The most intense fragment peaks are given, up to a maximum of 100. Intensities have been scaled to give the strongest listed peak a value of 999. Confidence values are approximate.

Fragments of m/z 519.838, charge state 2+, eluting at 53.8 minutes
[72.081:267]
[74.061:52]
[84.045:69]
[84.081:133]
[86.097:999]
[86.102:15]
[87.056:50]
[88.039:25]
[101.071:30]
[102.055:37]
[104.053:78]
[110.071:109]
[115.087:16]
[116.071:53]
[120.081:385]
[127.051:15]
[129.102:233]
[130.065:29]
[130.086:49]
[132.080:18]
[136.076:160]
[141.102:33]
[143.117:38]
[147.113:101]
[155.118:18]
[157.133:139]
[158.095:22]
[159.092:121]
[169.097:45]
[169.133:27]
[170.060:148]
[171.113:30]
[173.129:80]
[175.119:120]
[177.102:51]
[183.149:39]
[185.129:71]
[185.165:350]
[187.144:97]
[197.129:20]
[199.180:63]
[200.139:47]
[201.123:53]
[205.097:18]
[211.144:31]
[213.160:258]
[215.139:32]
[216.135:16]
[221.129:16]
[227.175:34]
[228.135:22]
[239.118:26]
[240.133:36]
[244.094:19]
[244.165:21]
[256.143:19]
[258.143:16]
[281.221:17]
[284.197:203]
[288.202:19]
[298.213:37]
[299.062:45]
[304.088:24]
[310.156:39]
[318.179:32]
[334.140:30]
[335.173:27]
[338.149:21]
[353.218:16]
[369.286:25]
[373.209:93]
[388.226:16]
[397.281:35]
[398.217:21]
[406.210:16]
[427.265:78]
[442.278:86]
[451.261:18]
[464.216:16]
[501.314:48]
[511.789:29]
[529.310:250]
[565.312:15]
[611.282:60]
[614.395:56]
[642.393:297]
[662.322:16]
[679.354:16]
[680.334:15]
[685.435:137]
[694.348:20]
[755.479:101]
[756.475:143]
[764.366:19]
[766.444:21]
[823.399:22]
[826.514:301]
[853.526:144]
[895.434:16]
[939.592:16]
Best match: ILAVISGPLR [toss-up, 50%]; else ILAVISGPIR [toss-up, 50%]
These differ only by I and L, which have the same mass.
Measured neutral mass: 1037.661 Da
Peaks accounted for, assuming the first: imm(V) = 72.081 | imm(L/I) = 86.097 | y1-NH3 = 158.095 | y1 = 175.119 | a2 = 199.180 | b2 = 227.175 | int(ISG-H2O) = 240.133 | int(ISG) = 258.143 | int(LAV) = 284.197 | y2 = 288.202 | b3 = 298.213 | a4 = 369.286 | b4 = 397.281 | y4 = 442.278 | y5 = 529.310 | y6 = 642.393

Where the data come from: This one is from Maribacter sp. MAR_2009_72. Recorded for this sample: strain: MAR_2009_72 (DSM 29384); material: cells; medium: HaHa_100V with 0.3 g/L casamino acids; treatment: galactose; dose: 2 g/L; time: harvest at OD600 0.25. Proteolysis: trypsin. The peptide ions were fragmented by HCD; the mass spectrometer was Q Exactive HF.